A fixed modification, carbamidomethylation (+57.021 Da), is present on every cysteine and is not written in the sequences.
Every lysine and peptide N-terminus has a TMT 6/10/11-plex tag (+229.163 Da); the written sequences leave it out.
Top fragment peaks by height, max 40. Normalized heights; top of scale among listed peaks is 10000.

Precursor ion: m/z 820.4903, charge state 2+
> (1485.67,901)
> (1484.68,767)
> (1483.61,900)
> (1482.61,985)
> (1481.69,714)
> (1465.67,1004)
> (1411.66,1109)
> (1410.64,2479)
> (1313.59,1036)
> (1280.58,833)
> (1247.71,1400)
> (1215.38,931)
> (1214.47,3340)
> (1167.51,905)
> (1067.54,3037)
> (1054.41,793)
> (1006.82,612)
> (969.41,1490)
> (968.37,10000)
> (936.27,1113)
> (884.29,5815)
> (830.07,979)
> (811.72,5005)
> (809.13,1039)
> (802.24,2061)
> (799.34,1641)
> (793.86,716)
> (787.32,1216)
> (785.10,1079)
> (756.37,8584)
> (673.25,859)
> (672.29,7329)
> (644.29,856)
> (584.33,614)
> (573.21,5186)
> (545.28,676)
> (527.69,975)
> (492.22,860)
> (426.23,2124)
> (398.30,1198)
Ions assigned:
* 756.37 = y7
* 968.37 = y9 +PD
* 1067.54 = y10 +V
* 1214.47 = y11 +F
* 1313.59 = y12 +V
* 426.23 = b2 +PV
* 573.21 = b3 +F
* 672.29 = b4 +V
* 884.29 = b6 +PD
* 1054.41 = b8 +VA
* 1167.51 = b9 +L
* 1280.58 = b10 +I
* 1465.67 = b12 +AN
* 545.28 = a3
* 644.29 = a4
* 811.72 = parent-H2O++
* 673.25 = b4 M+1
* 969.41 = y9 M+1
* 1215.38 = y11 M+1
Best hit: PVFVPDVALIANR
Certainty: 99%
Chemical formula: C74[13C]4H127N18[15N]O19 | Calculated mass: 1638.9660 Da | Precursor error: +0.0 ppm | Protein match: Protein O-linked-mannose beta-1,4-N-acetylglucosaminyltransferase 2 (Pomgnt2, Q8BW41) | Residues: 146-158 | Taxon: Mus musculus | Order taken from the database: P5-D6, V7-A8, A11-N12

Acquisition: Material from Mus musculus was analysed. Digested with trypsin. Fragmentation was done with CID. Expect fragment mass errors of up to 0.5 m/z.